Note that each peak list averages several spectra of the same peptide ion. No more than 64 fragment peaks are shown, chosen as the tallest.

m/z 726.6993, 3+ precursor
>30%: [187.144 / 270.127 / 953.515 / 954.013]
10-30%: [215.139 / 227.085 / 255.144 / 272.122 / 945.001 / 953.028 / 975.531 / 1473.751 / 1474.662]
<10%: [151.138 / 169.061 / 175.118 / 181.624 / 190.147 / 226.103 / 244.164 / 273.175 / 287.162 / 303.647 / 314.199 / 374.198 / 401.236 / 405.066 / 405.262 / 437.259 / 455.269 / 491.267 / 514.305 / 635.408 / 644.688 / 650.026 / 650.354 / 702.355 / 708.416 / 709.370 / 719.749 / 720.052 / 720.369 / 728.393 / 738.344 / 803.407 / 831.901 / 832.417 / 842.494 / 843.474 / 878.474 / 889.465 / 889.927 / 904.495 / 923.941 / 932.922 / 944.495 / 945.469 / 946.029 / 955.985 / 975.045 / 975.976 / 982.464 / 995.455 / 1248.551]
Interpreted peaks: 151.138 [y1], 514.305 [y4], 702.355 [y6], 803.407 [y7], 1248.551 [y11], 831.901 [y15++], 982.464 [y18++], 215.139 [b2], 314.199 [b3], 401.236 [b4], 889.465 [b17++], 932.922 [b18++], 923.941 [b18-H2O++], 187.144 [a2], 832.417 [y15++ isotope]
Interpretation: TIVSDGK[Label:2H(4)]PQTDNDTGMISYK[Label:2H(4)]
Probability correct: 99%
PTMs: a SILAC label on K7 and a SILAC label on K20 | Chemical formula: C91H140[2H]8N24O35S | Source protein: Uncharacterized lipoprotein YgdI (ygdI, P65292) | Position in protein: 34-53 | Stretches of unproven order: T1-I2, G6-Q9, T10-D13, G15-M16

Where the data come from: This sample is of Escherichia coli origin. Fragmented by HCD.